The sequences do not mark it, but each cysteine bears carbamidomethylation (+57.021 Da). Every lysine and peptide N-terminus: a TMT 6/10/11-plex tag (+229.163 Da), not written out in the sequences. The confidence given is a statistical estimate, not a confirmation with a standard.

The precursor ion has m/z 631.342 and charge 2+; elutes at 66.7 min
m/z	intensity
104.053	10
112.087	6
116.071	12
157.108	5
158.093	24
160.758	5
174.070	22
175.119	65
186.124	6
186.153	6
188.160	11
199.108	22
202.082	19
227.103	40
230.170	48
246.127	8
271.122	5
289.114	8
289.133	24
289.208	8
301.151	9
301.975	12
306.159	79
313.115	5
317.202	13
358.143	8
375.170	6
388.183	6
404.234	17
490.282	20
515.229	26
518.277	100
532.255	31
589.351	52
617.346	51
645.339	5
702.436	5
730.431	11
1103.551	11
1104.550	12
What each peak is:
| m/z | ion |
|---|---|
| 104.053 | imm(M) |
| 112.087 | imm(R-NH3) |
| 157.108 | y(1)-H2O |
| 158.093 | y(1)-NH3 |
| 175.119 | y(1) |
| 199.108 | int(PE-CO) |
| 202.082 | int(SN) |
| 227.103 | int(PE) |
| 230.170 | intact tag |
| 289.133 | y(2)-NH3 |
| 289.208 | a(1) |
| 301.151 | int(SNV) |
| 306.159 | y(2) |
| 317.202 | b(1) |
| 358.143 | int(PEM) |
| 404.234 | b(2) |
| 490.282 | a(3) |
| 515.229 | y(4)-NH3 |
| 518.277 | b(3) |
| 532.255 | y(4) |
| 589.351 | a(4) |
| 617.346 | b(4) |
| 645.339 | y(5) |
| 702.436 | a(5) |
| 730.431 | b(5) |
Peptide matches:
#1 SSNVIPEMR [99%]
PTMs: only the fixed ones; Monoisotopic mass: 1260.6699 Da; Matched intensity: 83%; Bond coverage: 7 of 8; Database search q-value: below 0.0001; Protein match: DNA replication licensing factor MCM4 (dpa, Q26454); Protein's organism: Drosophila melanogaster; Order not shown by the fragments: P6-E7

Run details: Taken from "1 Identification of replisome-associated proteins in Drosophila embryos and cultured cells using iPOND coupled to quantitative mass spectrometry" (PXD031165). organism=Drosophila melanogaster. Conditions of this sample: material: whole embryos; time: 3-5 h after egg laying (post-MZT); extract: iPOND streptavidin pull-down of EdU-labelled nascent chromatin; multiplexed conditions: EdU pulse and thymidine chase replicates. enzyme=trypsin. Note that fragmentation was by HCD.